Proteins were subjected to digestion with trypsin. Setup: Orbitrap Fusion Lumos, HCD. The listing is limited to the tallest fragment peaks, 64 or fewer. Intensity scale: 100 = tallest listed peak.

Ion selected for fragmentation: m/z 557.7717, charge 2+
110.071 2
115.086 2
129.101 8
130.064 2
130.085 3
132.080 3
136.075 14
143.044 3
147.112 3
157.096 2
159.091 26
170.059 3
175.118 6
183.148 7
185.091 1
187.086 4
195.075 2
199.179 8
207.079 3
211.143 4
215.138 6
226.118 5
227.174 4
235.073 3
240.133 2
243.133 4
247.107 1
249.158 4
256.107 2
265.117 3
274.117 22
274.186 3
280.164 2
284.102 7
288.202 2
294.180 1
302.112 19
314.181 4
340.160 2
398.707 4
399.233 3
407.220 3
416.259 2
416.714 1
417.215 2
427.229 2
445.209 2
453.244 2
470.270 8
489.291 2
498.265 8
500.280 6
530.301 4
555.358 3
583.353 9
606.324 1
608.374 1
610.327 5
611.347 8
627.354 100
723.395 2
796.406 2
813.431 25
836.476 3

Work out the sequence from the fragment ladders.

The 2+ precursor ion, m/z 557.7717, has neutral mass 1113.529 Da.

y fragments, read from the C-terminus, starting with one water and one proton (19.018):
y1 175.118: +156.100 = R
y2 288.202: +113.084 = L/I
y3 416.259: +128.057 = Q
y4 530.301: +114.042 = N
y5 627.354: +97.053 = P
y6 813.431: +186.077 = W
Step from the final y ion to the whole peptide (MH+): 301.11 = a gap, perhaps D + W

These steps get as far as {301.11}WPNQLR, leaving the gaps open. Leu and Ile weigh the same, so both are written L.

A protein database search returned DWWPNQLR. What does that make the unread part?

- DW: calculated 301.106, observed 301.11
Total: 1113.536 Da calculated, 1113.529 Da from the precursor.

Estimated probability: 0.99
What each peak is: 159.09 (imm. W), 175.12 (y1), 274.12 (a2), 284.10 (b2-H2O), 288.20 (y2), 302.11 (b2), 314.18 (y5++), 340.16 (internal PNQ), 398.71 (y6-NH3++), 399.23 (y3-NH3), 407.22 (y6++), 416.26 (y3), 453.24 (internal PNQL), 530.30 (y4), 610.33 (y5-NH3), 627.35 (y5), 796.41 (y6-NH3), 813.43 (y6)